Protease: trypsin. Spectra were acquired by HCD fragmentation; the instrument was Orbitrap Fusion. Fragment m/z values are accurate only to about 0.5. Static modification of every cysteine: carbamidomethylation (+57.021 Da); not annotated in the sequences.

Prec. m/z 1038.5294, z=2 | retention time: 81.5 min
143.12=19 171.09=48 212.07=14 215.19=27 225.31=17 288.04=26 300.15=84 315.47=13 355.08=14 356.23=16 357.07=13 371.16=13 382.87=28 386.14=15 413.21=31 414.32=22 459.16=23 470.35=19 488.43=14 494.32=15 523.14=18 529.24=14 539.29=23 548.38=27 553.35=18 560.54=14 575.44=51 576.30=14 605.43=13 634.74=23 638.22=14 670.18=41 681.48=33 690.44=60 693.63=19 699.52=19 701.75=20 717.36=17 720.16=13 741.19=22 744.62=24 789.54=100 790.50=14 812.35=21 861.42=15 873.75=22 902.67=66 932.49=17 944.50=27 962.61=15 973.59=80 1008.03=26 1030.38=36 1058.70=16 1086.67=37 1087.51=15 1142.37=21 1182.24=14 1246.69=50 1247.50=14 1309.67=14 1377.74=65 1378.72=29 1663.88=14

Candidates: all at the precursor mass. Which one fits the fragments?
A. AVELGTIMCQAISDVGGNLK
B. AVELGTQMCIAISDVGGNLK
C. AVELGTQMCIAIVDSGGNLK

Pick C, AVELGTQMCIAIVDSGGNLK.

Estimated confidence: 0.99
Peaks accounted for:
| m/z | ion |
|---|---|
| 143.12 | a2 |
| 171.09 | b2 |
| 300.15 | b3 |
| 356.23 | y3-H2O |
| 413.21 | b4 |
| 470.35 | b5 |
| 488.43 | y5 |
| 553.35 | b6-H2O |
| 575.44 | y6 |
| 576.30 | y6 13C |
| 681.48 | b7-H2O |
| 690.44 | y7 |
| 699.52 | b7 |
| 789.54 | y8 |
| 790.50 | y8 13C |
| 812.35 | b8-H2O |
| 902.67 | y9 |
| 962.61 | a9 |
| 973.59 | y10 |
| 1030.38 | parent-NH3++ |
| 1086.67 | y11 |
| 1087.51 | y11 13C |
| 1246.69 | y12 |
| 1247.50 | y12 13C |
| 1377.74 | y13 |
| 1378.72 | y13 13C |
| 1663.88 | y16 |